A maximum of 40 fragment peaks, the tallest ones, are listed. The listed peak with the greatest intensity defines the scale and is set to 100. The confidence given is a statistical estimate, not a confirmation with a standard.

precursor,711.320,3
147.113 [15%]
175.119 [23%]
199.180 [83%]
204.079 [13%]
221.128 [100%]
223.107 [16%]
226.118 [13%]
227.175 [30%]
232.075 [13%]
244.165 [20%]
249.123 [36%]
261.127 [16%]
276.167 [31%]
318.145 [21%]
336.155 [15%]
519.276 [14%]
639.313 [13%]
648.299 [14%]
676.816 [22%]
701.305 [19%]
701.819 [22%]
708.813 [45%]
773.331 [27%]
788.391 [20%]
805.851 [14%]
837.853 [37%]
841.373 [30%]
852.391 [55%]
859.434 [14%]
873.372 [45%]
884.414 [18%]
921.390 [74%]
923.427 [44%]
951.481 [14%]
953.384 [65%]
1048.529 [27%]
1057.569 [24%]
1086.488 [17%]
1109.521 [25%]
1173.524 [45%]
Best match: IIC[+57.0215]AEEPFM[+15.9949]DRDFSETR
Est. probability: 99%
Mods: carbamidomethylation on C3 and oxidation on M9; Calculated monoisotopic mass: 2130.9350 Da; Explained intensity: 45%; Bonds covered: 8 of 16; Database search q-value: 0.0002; Protein match: GMP synthase (glutamine-hydrolyzing) (A0A7M7QSJ6); Protein positions: 484-500; Residues the ladder does not order: P7-D12, F13-E15
Identified fragments:
175.119,y(1)
276.167,y(2)
639.313,y(5)
708.813,y(11)++
773.331,y(12)++
837.853,y(13)++
873.372,y(14)++
953.384,y(15)++
227.175,b(2)
676.816,y(11)-CH4SO++
805.851,y(13)-CH4SO++
841.373,y(14)-CH4SO++
921.390,y(15)-CH4SO++
199.180,a(2)
Apparently also in the isolation window: TFSYAGFEM[+15.9949]QPK (2+, m/z 711.32): y(1) 147.113, y(2) 244.165, b(2) 249.123, b(3) 336.155, y(5) 648.299, y(7) 852.391, y(8) 923.427, y(9) 1086.488, y(10) 1173.524

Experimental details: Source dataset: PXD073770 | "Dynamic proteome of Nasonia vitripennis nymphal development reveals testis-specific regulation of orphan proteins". The biological material was derived from Nasonia vitripennis. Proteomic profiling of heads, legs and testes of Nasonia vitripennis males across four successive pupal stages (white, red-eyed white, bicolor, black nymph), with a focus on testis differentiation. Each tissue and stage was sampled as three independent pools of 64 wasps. Proteins were proteolysed with trypsin. Spectra were acquired on Q Exactive HF.